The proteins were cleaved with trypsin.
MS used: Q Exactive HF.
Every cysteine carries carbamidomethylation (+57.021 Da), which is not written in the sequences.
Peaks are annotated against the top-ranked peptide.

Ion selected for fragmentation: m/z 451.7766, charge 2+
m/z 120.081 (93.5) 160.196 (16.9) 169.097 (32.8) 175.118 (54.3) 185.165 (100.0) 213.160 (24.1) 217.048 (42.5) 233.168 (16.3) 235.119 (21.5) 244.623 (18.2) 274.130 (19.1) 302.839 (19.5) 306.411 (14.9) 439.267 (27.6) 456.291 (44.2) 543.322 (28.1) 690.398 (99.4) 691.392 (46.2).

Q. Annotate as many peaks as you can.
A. 120.081 immonium F; 169.097 internal PA; 175.118 y1; 185.165 a2; 213.160 b2; 439.267 y4-17; 456.291 y4; 543.322 y5; 690.398 y6

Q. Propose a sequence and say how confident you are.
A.
1. VIFSPALR, 0.99

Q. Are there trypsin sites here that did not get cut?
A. Count: 0.

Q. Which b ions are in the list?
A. b2.